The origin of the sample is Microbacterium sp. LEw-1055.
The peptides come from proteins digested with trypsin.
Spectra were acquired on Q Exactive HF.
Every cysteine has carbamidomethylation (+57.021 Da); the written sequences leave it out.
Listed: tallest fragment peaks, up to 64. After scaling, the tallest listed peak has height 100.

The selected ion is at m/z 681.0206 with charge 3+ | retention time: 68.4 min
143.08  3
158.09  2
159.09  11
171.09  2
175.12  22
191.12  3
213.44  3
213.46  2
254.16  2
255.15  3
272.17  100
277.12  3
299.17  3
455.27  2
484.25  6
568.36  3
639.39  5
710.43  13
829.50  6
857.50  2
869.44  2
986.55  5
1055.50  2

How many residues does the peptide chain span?
Number of residues: 19.

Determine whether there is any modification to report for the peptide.
Modifications to report: none.

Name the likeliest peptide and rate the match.
RIGQIAAFEADGSLQPDPR
P(correct): 0.99

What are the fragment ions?
mz,ion
143.08,internal AA
158.09,y1-NH3
175.12,y1
254.16,y2-H2O
255.15,y2-NH3
272.17,y2
277.12,internal FE
299.17,internal IGQ
455.27,b4
484.25,y4
568.36,b5
639.39,b6
710.43,b7
829.50,a8
857.50,b8
869.44,y8
986.55,b9
1055.50,y10

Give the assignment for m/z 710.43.
The ion at m/z 710.43 is b7, corresponding to the first 7 residues (RIGQIAA), charge 1+.

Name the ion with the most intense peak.
The signal at m/z 272.17 is annotated y2: the last 2 residues (PR), charge 1+.